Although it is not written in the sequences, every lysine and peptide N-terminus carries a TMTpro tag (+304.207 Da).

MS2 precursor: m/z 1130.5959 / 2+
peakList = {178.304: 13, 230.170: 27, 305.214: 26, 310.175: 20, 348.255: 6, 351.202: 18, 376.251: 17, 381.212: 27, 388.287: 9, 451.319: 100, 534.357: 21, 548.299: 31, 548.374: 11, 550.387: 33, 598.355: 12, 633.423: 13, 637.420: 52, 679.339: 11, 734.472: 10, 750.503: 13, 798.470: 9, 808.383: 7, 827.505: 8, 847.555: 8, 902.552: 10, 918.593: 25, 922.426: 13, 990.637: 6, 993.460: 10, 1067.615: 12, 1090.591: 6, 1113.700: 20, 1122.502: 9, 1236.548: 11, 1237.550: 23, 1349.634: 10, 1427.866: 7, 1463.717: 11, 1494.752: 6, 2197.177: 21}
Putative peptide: AGDMENAENILTVM(ox)K
Match probability: 0.99
PTMs: oxidation on M14 | Formula: C83[13C]14H164N20[15N]4O32S2 | Bonds covered: 12 of 14 | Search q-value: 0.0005 | Protein: Leucine-rich PPR motif-containing protein, mitochondrial (Lrpprc, Q6PB66) | Protein positions: 244-258 | Precursor neutral mass: 2259.177 Da | Order taken from the database: G2-D3, T12-V13
Annotation:
m/z 451.32: y1
m/z 598.36: y2
m/z 798.47: y4
m/z 376.25: b1
m/z 548.30: b3
m/z 679.34: b4
m/z 808.38: b5
m/z 922.43: b6
m/z 993.46: b7
m/z 1122.50: b8
m/z 1236.55: b9
m/z 1349.63: b10
m/z 534.36: y2-CH4SO
m/z 633.42: y3-CH4SO
m/z 734.47: y4-CH4SO
m/z 847.56: y5-CH4SO
m/z 348.26: a1
m/z 305.21: tag ion

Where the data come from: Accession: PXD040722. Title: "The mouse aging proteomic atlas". The sample is from Mus musculus. Sample conditions: strain: C57BL/6J; genotype: wild type; mixed in run: ages 6, 15, 24 and 30 months. The enzyme used for digestion was trypsin. What were the spectra measured on? Orbitrap Fusion Lumos.